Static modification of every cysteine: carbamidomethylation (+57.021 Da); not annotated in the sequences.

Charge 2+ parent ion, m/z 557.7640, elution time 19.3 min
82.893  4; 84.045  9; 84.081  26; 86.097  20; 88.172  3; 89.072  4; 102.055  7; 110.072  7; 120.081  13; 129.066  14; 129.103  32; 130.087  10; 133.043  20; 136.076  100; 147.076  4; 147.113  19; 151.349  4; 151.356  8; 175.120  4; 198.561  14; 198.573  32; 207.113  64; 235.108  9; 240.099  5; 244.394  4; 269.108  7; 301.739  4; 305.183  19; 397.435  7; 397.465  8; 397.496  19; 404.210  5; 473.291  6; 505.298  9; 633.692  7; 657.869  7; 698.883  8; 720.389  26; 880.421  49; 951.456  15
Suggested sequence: YACSQTVSAK
How sure: 99%
Molecular formula: C46H75N13O17S | Theoretical neutral mass: 1113.5125 Da | Error: +0.9 ppm | Share of listed intensity explained: 65% | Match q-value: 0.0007 | From protein: Phospholipid-binding domain protein (FUT82_12620, A0A0B7GWB4) | Residues: 180-189 | Stretches of unproven order: S4-Q5, T6-V7, S8-A9
Ion assignments: 84.045 is imm Q-17 | 84.081 is imm K-17 | 129.103 is y1-18 | 130.087 is y1-17 | 133.043 is imm C(cam) | 136.076 is imm Y | 147.113 is y1 | 207.113 is a2 | 235.108 is b2 | 305.183 is y3 | 505.298 is y5 | 720.389 is y7 | 880.421 is y8 | 951.456 is y9

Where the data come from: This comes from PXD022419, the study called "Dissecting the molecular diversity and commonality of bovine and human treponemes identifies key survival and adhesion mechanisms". Sample details: organism: Treponema phagedenis; material: cell pellet. Digestion: trypsin. Analysis was carried out on Q Exactive.